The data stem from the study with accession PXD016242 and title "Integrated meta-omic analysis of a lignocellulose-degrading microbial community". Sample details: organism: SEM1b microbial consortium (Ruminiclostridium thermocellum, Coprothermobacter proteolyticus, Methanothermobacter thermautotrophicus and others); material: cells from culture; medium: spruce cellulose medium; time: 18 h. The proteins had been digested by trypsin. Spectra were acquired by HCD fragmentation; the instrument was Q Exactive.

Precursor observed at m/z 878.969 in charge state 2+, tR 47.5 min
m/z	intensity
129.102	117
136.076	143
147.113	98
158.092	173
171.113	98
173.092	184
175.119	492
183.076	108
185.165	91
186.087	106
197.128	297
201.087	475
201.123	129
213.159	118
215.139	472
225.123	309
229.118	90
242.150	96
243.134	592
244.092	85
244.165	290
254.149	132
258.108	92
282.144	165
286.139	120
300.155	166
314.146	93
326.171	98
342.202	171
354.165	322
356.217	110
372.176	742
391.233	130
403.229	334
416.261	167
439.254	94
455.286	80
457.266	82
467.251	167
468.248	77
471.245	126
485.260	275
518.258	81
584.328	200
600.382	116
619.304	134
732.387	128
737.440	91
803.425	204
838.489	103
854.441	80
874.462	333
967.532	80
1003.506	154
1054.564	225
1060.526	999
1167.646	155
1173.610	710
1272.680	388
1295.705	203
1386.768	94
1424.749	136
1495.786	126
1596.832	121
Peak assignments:
158.092: y1-NH3
171.113: internal LG
173.092: internal EA-CO
175.119: y1
183.076: internal EA-H2O
185.165: internal IV-CO
201.087: internal EA
201.123: internal DL-CO
213.159: internal IV
215.139: a2
225.123: b2-H2O
229.118: internal DL
243.134: b2
258.108: internal GEA
282.144: internal LGE-H2O
300.155: internal LGE
342.202: internal EIV
354.165: b3-H2O
356.217: internal LEI
372.176: b3
403.229: y3
455.286: internal LEIV
457.266: a4
467.251: b4-H2O
485.260: b4
518.258: y4
584.328: b5
619.304: y5
732.387: y6
803.425: y7
874.462: y8
1003.506: y9
1060.526: y10
1173.610: y11
1272.680: y12
Candidates:
1) ELEIVLGEAALTDLDR (prob. 0.99)
Chemical formula: C76H129N19O28; Share of listed intensity explained: 71%; Protein match: V-type ATP synthase beta chain (atpB, B5Y8B6); Protein's organism: Coprothermobacter proteolyticus